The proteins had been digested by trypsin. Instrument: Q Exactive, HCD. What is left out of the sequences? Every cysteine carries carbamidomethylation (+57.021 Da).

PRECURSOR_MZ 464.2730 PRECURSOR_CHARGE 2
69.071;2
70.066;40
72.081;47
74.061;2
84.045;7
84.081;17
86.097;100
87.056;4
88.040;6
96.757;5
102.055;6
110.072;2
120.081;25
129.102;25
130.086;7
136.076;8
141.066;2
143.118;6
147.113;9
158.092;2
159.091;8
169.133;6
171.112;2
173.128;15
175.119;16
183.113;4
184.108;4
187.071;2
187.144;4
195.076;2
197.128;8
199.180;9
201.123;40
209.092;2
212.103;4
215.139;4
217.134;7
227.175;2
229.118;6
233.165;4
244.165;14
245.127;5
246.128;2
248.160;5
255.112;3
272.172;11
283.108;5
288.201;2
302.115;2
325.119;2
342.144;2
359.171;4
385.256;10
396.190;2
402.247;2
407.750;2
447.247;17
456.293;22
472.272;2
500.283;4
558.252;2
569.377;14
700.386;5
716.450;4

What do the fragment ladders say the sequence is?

A precursor at m/z 464.2730 with charge 2+ means a neutral mass of 926.531 Da.

Start at 19.018 (water plus a proton) and follow the y series from the C-terminus:
y1 175.119: +156.101 = R
y2 288.201: +113.082 = L/I
y3 385.256: +97.055 = P
y4 456.293: +71.037 = A
y5 569.377: +113.084 = L/I
y6 716.450: +147.073 = F
From the end of the y ladder to the whole peptide (MH+): 211.09 = maybe N + P; order not shown

Starting from a proton (1.007), the b series reads from the N-terminus:
b2 212.103: +211.096 = maybe N + P; order not shown
b3 359.171: +147.068 = F

Together the steps give <gap 211.096>FLAPLR, with each open stretch written as its mass. Read L as L or I.

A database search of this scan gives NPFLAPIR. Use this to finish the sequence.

The gap of 211.096 is NP, calculated 211.096.
Whole peptide: calculated 926.534 Da, measured 926.531.

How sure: 0.99
Peaks accounted for: y1 +R (175.119); y2 +I (288.201); y3 +P (385.256); y4 +A (456.293); y5 +L (569.377); y6 +F (716.450); b2 +NP (212.103); b3 +F (359.171); y1-NH3 (158.092); b2-NH3 (195.076); b3-NH3 (342.144); a1 (87.056); a2 (184.108); internal PF-CO (217.134); internal PF (245.127); P immonium (70.066); L/I immonium (86.097); F immonium (120.081)